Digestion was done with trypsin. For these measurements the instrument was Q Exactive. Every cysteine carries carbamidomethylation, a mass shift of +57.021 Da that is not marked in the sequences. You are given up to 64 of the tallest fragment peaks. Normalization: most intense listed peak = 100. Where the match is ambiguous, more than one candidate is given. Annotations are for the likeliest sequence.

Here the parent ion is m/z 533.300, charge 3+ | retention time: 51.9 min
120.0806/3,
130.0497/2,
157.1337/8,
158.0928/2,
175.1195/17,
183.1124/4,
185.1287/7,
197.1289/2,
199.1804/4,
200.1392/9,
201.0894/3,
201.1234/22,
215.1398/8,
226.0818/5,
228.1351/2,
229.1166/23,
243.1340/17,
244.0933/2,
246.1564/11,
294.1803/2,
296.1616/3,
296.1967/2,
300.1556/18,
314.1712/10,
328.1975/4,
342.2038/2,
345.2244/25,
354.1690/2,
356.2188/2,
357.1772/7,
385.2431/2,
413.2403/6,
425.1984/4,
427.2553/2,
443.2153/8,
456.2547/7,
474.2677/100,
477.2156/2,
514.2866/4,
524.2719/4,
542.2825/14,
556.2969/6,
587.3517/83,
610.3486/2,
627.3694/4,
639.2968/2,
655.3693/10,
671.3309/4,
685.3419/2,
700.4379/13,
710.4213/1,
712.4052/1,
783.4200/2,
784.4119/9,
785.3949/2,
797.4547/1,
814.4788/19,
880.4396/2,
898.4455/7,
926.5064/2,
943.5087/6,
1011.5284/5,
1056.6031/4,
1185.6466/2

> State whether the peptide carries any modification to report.
No, none.

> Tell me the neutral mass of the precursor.
Result 1596.878 Da; calc: (m/z − 1.00728) × 3.

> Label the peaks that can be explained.
157.1337 = internal AL-CO, 158.0928 = y1-NH3+, 175.1195 = y1+, 185.1287 = internal AL, 200.1392 = internal NL-CO, 201.1234 = a2+, 215.1398 = internal LE-CO, 226.0818 = internal EN-H2O, 228.1351 = internal NL, 229.1166 = b2+, 243.1340 = internal LE, 244.0933 = internal EN, 246.1564 = y2+, 294.1803 = y5++, 296.1616 = internal EAL-H2O, 300.1556 = b3+, 314.1712 = internal EAL, 328.1975 = y3-NH3+, 342.2038 = y6-NH3++, 345.2244 = y3+, 356.2188 = internal LEL, 357.1772 = internal LEN, 385.2431 = a4+, 413.2403 = b4+, 427.2553 = internal ALEL, 443.2153 = internal EALE, 456.2547 = y4-H2O+, 474.2677 = y4+, 514.2866 = a5+, 524.2719 = b5-H2O+, 542.2825 = b5+, 587.3517 = y5+, 627.3694 = a6+, 655.3693 = b6+, 700.4379 = y6+, 784.4119 = b7+, 797.4547 = y7-NH3+, 814.4788 = y7+, 880.4396 = b8-H2O+, 898.4455 = b8+, 926.5064 = y8-NH3+, 943.5087 = y8+, 1011.5284 = b9+, 1056.6031 = y9+, 1185.6466 = y10+

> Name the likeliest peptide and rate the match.
1) VEALELENLIEVAR (99%)

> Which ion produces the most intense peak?
That peak, m/z 474.2677, is y4+: the last 4 residues (EVAR), charge 1+.

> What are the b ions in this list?
b2, b3, b4, b5, b6, b7, b8 and b9.

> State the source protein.
Succinate dehydrogenase flavoprotein subunit (DPR02_30330, A0AAQ0FAA4, Burkholderia cepacia), residues 514 to 527 (shared; other genes: 15).

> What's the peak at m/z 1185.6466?
Assignment for m/z 1185.6466: y10+, i.e. the last 10 residues (ELENLIEVAR), charge 1+.